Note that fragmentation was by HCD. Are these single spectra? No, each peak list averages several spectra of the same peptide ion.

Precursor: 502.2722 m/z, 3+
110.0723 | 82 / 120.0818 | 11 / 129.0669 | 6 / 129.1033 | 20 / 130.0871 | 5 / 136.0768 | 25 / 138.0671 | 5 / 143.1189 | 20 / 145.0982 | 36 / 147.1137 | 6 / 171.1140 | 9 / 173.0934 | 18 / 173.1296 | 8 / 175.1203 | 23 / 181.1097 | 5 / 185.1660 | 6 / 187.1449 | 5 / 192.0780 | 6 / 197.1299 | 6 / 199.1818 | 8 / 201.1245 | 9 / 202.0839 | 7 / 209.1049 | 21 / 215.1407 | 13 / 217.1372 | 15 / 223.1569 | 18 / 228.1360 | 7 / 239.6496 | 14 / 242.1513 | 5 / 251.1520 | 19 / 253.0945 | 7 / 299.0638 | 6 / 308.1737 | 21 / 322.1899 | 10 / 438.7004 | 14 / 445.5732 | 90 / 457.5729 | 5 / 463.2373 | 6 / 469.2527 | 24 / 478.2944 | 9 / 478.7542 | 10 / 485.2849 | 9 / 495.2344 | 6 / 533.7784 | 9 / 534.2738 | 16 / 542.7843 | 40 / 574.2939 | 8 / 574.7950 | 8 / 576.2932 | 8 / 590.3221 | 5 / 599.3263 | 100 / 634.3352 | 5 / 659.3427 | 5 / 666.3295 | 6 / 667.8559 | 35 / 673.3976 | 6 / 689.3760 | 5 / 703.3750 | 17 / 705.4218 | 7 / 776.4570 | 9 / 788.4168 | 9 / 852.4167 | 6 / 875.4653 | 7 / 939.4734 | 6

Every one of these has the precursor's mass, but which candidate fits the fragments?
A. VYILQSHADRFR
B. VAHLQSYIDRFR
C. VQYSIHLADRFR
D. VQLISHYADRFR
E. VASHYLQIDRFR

VAHLQSYIDRFR (B). Matched b and y ions: 5 for A, 11 for B, 6 for C, 6 for D and 7 for E.

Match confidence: 99%
Peaks accounted for: imm. H at 110.0723, imm. F at 120.0818, imm. Y at 136.0768, a2 at 143.1189, b2 at 171.1140, y1 at 175.1203, int. AH-CO at 181.1097, int. AH at 209.1049, int. HL-CO at 223.1569, y3^2 at 239.6496, int. LQ at 242.1513, int. HL at 251.1520, b3 at 308.1737, y2 at 322.1899, y10^3 at 445.5732, y11^3 at 469.2527, y3 at 478.2944, y7^2 at 478.7542, y8-H2O^2 at 533.7784, y8-NH3^2 at 534.2738, y8^2 at 542.7843, y4-NH3 at 576.2932, y9-H2O^2 at 590.3221, y9^2 at 599.3263, y10-NH3^2 at 659.3427, y10^2 at 667.8559, y5-NH3 at 689.3760, y11^2 at 703.3750, y7-NH3 at 939.4734